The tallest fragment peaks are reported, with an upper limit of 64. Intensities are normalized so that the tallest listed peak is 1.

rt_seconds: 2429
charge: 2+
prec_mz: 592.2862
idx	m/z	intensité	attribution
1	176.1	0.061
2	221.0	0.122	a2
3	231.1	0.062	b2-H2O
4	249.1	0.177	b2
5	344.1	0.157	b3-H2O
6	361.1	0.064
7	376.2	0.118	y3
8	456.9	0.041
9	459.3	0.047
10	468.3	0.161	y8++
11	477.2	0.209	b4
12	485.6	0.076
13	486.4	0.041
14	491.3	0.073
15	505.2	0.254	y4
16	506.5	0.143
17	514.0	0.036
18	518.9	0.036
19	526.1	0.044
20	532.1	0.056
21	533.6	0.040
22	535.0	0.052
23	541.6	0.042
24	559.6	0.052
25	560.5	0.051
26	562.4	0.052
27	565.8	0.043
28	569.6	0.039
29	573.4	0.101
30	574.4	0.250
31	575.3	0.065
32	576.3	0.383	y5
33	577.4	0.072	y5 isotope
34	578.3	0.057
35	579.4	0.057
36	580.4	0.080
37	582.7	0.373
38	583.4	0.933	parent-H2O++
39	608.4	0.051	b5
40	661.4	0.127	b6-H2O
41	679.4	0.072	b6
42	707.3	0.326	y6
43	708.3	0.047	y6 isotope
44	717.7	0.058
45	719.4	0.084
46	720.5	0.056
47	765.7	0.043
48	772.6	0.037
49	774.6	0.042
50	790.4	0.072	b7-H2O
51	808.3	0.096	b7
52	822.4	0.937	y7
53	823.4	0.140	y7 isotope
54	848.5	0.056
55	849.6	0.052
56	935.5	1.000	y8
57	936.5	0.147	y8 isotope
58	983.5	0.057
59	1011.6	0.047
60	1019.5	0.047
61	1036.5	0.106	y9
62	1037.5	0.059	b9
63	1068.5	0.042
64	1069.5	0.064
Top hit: FTIDMAETQK (very strong)
Molecular formula: C51H82N12O18S
Calculated mass: 1182.5591 Da
Error: -1.0 ppm
Cleavages seen: 8 of 9
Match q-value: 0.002
Neutral mass: 1182.558 Da
Order not fixed by the main ion series: T8-Q9

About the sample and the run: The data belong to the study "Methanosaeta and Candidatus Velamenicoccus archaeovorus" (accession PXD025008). Experimental condition: run type: fraction series; organism: Methanosaeta and Candidatus Velamenicoccus archaeovorus (enrichment culture); material: cells; medium: methanogenic medium with limonene as carbon source; fraction: gel slice 10. Protease: trypsin. Instrument: LTQ Orbitrap Velos; fragmentation: CID. Fragment m/z values are accurate only to about 0.5.